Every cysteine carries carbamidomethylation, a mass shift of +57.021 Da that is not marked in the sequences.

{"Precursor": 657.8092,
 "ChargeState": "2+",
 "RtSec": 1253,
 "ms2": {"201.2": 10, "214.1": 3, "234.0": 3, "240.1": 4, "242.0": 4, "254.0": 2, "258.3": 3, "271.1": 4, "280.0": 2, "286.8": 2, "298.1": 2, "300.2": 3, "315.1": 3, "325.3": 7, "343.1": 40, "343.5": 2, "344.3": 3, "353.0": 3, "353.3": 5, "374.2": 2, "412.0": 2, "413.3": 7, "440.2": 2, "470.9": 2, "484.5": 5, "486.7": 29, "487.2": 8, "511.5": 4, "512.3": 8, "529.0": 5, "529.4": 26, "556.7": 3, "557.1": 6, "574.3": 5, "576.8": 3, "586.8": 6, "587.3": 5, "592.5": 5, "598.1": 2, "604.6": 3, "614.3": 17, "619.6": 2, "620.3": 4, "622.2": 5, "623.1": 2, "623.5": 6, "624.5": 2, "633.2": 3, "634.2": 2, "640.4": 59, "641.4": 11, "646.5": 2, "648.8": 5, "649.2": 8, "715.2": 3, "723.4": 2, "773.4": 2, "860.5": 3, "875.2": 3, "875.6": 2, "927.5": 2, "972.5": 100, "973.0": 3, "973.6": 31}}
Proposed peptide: AAAEPPADATGESK [0.99]
PTMs: none | Calculated monoisotopic mass: 1313.6099 Da | Explained intensity: 37% | Bond coverage: 5 of 13 | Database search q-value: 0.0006 | Source protein: Ribosomal L1 domain-containing protein 1 (AB1Y20_014217, A0AB34IFL0) | Neutral mass: 1313.604 Da
Peaks accounted for:
214.1  b3
234.0  y2
315.1  a4
343.1  b4
440.2  b5
486.7  y10²⁺
574.3  y6-H2O
592.5  y6
723.4  b8
875.6  y9
972.5  y10

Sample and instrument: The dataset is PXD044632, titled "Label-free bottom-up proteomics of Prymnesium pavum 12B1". The sample was sourced from Prymnesium parvum. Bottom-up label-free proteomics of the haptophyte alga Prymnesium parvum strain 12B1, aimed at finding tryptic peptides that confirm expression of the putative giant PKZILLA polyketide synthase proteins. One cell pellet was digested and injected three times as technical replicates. Experimental condition: strain: 12B1; material: lyophilized cell pellet; extract: tryptic peptides (urea/SDS lysate). The proteins had been digested by trypsin. Recorded with CID fragmentation (instrument: Orbitrap Fusion). Fragment m/z values are accurate only to about 0.5.